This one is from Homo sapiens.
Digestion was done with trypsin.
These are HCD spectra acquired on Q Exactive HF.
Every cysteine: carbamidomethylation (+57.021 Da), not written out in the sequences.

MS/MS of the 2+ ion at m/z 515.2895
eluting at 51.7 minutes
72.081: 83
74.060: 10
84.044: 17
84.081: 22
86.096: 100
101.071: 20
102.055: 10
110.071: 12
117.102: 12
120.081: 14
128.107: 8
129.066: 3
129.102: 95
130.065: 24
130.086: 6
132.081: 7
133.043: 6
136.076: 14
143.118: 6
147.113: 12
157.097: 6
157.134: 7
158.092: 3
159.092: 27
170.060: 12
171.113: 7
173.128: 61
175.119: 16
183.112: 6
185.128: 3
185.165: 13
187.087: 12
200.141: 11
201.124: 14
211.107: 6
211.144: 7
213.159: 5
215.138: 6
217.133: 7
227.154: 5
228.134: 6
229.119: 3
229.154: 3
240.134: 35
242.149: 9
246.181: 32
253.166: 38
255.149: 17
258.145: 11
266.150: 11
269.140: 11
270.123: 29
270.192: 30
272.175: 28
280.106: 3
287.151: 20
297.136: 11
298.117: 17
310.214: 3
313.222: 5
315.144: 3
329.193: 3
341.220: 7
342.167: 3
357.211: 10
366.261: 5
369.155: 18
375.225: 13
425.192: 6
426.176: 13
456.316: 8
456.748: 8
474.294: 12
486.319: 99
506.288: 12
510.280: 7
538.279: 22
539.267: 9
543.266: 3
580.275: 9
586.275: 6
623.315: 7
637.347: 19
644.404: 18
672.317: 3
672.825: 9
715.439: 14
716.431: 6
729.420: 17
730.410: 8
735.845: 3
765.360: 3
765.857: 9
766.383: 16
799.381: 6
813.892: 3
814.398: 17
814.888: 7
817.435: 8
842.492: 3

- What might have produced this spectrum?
    QWAGLVEKV (almost certain)

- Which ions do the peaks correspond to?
  imm(V) (72.081), imm(E-H2O) (84.044), imm(K-NH3) (84.081), imm(L/I) (86.096), a1 (101.071), imm(E) (102.055), imm(W) (159.092), y2-NH3 (229.154), internal AGL (242.149), y2 (246.181), a2 (287.151), b2-H2O (297.136), b2-NH3 (298.117), b2 (315.144), internal AGLV (341.220), y3-H2O (357.211), b3-NH3 (369.155), y3 (375.225), b4-H2O (425.192), b4-NH3 (426.176), b8²⁺ (456.748), y4 (474.294), precursor-H2O²⁺ (506.288), b5-H2O (538.279), b5-NH3 (539.267), b6-H2O (637.347), y6 (644.404), y7 (715.439), b7-H2O (766.383)

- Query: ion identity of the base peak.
  m/z 86.096 represents imm(L/I), namely the immonium ion of leucine or isoleucine.

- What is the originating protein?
  Apolipoprotein E (APOE, P02649), residues 293 to 301.

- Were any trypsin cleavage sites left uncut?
  n = 1; after K8.